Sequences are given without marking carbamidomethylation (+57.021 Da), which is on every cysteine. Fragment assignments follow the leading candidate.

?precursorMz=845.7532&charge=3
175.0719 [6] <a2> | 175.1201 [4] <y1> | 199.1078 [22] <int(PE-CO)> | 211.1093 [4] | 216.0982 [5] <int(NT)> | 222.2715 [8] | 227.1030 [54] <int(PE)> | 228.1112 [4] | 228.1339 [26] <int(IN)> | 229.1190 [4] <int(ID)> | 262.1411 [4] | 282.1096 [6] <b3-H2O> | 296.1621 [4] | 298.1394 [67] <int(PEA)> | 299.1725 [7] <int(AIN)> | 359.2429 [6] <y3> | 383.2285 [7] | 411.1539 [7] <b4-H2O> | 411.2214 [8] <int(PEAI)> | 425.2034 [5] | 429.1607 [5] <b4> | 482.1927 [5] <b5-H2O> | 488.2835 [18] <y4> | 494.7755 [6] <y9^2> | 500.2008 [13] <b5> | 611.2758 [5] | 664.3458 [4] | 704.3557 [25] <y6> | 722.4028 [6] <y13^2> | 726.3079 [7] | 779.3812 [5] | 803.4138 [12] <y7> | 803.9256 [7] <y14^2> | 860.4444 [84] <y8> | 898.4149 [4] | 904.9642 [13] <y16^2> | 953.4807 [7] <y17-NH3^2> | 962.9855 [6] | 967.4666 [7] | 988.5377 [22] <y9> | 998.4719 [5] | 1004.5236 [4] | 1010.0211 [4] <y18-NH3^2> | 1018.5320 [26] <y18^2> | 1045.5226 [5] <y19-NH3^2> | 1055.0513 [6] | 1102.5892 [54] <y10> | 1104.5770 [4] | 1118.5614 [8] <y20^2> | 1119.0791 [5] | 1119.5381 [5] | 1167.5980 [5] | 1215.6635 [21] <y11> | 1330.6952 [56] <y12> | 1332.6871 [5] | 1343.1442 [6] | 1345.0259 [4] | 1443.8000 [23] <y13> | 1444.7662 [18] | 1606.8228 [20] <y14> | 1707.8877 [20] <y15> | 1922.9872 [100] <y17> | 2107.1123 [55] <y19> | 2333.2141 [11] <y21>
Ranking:
#1 DSPEAINTTYIDINKGVTDEIAR (confidence 99%)
Mods: none; Calculated mass: 2534.2500 Da; Measured neutral mass: 2534.238 Da; Stretches of unproven order: D1-S2, T18-D19, I21-A22

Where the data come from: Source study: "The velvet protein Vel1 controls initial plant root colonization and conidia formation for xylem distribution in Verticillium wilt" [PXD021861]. Sampled organism(s): Verticillium dahliae JR2. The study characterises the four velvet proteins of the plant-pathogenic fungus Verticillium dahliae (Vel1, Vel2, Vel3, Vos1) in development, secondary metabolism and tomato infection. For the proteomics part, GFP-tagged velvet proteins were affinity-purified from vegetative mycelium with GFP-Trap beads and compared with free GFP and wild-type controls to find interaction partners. Protein digestion was performed with trypsin. The mass spectrometer was Q Exactive HF. The software merged each recognised isotope cluster into one peak at charge 1.